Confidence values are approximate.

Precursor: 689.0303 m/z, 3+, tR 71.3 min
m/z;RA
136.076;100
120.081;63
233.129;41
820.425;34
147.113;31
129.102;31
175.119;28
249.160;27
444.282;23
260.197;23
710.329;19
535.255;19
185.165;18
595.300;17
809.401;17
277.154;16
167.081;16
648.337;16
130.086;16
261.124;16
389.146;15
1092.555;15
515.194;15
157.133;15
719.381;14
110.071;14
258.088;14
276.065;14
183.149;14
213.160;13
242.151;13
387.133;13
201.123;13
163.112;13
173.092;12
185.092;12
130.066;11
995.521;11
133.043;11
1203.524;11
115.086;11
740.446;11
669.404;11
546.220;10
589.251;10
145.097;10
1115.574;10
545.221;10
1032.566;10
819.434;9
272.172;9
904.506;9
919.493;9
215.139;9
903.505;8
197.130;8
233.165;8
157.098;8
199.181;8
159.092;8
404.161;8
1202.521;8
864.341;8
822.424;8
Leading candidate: VILQDFTGVPSVVDFAAMR (90%)
Precursor error: -1.1 ppm; Explained intensity: 18%; Cleavages seen: 6 of 18; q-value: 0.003; From protein: Cytoplasmic aconitate hydratase (ACO1, Q01059); Residues: 83-101; Protein's organism: Oryctolagus cuniculus
Peak assignments: 120.081: immonium F, 175.119: y1, 185.165: a2, 213.160: b2, 595.300: y5, 710.329: y6, 809.401: y7, 1092.555: y10

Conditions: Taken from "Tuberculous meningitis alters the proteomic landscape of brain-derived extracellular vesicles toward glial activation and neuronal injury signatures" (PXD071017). Derived from Oryctolagus cuniculus. The sample: material: brain-derived extracellular vesicles. Digest: trypsin. Instrument of acquisition: Orbitrap Exploris 240.